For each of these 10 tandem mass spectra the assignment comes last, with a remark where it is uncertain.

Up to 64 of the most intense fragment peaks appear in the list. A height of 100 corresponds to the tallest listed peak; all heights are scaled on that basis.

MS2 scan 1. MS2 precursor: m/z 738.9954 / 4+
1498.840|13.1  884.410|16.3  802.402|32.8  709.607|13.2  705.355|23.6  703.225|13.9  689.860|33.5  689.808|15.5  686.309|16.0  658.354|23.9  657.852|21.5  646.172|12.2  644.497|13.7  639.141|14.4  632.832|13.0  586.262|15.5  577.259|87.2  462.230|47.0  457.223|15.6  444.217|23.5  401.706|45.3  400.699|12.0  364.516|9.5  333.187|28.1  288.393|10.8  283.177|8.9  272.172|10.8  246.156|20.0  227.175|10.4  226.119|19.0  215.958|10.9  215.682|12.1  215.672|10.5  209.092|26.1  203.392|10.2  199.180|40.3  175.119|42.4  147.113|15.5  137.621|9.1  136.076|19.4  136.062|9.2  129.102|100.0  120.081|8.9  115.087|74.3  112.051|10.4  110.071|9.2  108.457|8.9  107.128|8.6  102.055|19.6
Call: unassigned

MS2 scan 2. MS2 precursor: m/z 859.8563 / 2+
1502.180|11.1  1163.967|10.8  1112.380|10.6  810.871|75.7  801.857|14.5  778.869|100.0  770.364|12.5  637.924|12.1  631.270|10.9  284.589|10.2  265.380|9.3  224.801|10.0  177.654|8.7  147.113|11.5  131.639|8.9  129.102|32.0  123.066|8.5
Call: unidentified

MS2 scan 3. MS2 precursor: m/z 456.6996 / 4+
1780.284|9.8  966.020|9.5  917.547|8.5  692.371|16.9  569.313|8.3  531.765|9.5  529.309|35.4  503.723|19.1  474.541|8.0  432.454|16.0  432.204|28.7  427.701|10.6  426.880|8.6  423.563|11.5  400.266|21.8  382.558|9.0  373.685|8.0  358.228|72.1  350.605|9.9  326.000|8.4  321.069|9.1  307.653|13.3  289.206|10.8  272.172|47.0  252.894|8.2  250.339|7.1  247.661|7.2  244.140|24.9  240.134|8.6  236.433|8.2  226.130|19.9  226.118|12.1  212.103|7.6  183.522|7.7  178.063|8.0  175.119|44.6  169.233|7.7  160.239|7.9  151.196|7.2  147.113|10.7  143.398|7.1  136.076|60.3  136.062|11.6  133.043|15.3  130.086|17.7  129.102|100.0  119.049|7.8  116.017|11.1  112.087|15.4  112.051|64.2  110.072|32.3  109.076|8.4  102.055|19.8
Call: RSS[+79.9663]KC[+57.0215]C[+57.0215]C[+57.0215]IYEKPR
Probability: 75%
Other contenders: RS[+79.9663]SKC[+57.0215]C[+57.0215]C[+57.0215]IYEKPR (20%)
Species: Homo sapiens
Peak labels (first sequence): y1 (175.119), y2 (272.172), y3 (400.266), y4 (529.309), y5 (692.371), b2 (244.140), b2-H2O (226.130), p-H3PO4(4+) (432.204), imm(E) (102.055), imm(R-NH3) (112.087), imm(C(cam)) (133.043), imm(Y) (136.076), p-H3PO4(4+) iso1 (432.454)

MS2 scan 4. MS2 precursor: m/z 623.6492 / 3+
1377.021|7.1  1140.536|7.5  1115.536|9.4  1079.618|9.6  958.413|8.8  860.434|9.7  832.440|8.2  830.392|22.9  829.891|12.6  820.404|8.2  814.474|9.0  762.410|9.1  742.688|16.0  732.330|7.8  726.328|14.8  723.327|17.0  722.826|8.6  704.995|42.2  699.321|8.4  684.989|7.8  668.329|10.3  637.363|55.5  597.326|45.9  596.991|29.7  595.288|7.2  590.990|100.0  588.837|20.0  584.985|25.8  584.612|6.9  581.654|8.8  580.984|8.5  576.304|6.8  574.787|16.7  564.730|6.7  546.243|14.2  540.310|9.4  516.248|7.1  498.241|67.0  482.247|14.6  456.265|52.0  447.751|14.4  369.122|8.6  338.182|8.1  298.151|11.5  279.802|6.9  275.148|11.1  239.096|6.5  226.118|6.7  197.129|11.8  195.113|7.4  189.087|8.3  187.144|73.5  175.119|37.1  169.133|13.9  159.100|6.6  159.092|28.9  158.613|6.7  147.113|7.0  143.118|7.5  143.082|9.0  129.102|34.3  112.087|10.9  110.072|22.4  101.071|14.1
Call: no confident match

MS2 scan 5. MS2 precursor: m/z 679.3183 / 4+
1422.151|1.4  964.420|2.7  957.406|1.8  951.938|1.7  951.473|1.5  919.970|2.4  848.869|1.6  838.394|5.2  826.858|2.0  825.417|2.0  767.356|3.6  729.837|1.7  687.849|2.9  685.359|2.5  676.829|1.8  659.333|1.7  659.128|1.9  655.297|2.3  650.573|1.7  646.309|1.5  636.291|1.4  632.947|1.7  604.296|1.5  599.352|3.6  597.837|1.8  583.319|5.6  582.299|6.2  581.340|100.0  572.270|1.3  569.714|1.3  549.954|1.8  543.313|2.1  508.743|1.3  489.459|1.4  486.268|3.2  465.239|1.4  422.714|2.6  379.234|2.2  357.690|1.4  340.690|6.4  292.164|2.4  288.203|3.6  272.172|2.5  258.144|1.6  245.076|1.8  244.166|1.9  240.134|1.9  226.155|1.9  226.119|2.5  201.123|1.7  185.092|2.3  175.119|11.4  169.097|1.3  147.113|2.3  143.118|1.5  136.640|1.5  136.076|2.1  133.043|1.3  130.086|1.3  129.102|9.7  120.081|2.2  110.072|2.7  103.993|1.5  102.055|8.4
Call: unknown

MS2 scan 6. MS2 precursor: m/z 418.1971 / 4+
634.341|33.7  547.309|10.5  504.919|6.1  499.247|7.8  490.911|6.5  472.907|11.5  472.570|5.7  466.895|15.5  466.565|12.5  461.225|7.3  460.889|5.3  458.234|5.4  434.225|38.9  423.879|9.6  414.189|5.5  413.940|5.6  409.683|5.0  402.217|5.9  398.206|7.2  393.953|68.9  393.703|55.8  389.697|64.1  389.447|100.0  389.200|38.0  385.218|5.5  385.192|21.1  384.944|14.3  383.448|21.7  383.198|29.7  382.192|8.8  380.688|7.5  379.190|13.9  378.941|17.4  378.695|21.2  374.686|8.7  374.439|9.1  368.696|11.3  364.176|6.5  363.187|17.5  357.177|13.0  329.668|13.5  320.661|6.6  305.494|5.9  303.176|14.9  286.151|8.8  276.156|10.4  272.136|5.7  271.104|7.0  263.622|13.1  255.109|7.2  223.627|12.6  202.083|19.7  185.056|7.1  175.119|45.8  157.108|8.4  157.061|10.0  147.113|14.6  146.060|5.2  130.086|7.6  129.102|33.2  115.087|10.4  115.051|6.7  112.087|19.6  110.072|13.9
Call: none found

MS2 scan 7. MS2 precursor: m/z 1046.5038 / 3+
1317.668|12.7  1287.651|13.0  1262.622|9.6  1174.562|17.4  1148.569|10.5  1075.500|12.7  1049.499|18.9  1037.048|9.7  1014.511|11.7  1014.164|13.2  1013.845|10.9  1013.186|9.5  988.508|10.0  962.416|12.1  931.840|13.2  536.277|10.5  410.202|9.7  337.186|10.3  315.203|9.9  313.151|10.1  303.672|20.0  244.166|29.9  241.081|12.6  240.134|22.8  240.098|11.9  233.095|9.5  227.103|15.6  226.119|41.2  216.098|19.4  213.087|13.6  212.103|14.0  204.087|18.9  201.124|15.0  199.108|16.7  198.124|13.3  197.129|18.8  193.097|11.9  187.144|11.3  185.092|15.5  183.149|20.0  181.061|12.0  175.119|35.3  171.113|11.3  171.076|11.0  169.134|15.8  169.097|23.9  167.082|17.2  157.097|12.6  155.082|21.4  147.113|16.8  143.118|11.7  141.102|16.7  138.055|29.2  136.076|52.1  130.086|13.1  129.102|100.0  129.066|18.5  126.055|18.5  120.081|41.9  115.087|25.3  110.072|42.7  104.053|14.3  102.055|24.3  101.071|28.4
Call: none found

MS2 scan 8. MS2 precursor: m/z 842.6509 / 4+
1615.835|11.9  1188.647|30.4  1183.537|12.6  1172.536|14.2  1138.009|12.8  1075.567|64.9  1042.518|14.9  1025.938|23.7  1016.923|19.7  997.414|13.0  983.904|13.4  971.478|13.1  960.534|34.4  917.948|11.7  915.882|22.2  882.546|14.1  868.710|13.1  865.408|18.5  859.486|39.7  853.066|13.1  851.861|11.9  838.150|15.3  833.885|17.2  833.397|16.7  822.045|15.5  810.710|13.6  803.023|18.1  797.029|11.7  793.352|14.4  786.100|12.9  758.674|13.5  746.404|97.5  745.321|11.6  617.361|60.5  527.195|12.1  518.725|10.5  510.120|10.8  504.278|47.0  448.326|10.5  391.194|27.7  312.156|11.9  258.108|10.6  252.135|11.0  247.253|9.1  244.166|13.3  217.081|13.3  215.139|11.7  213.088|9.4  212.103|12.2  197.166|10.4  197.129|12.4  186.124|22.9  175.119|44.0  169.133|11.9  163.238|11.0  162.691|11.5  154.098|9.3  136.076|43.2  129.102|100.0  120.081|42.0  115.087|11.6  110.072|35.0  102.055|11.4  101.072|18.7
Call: unidentified

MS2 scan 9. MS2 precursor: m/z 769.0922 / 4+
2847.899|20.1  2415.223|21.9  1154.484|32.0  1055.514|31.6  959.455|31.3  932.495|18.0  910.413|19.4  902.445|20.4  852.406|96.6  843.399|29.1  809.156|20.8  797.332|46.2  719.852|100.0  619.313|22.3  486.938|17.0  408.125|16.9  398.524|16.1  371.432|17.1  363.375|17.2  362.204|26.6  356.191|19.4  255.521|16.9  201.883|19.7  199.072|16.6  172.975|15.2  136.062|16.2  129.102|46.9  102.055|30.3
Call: no peptide assigned

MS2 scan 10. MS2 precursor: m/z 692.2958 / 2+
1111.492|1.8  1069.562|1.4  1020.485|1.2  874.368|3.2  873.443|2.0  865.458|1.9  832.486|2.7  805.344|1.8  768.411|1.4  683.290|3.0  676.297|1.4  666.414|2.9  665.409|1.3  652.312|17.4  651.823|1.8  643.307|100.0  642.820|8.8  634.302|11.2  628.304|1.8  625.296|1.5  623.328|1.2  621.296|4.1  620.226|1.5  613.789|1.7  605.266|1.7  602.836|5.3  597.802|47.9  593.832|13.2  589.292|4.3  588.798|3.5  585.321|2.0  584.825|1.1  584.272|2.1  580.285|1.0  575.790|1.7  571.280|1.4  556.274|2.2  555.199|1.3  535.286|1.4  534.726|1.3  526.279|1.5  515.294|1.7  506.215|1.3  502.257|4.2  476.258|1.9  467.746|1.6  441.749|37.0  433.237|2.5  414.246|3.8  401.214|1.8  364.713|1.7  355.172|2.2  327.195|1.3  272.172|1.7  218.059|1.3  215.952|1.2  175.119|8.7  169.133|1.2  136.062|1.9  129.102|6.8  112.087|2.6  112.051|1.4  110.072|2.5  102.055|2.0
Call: no reliable match

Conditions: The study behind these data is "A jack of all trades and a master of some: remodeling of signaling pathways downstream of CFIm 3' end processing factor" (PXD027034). Species: Homo sapiens. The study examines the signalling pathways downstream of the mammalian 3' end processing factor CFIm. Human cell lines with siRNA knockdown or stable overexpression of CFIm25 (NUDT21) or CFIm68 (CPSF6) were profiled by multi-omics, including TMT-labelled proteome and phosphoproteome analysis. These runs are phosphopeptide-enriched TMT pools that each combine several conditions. Instrument used: Q Exactive HF.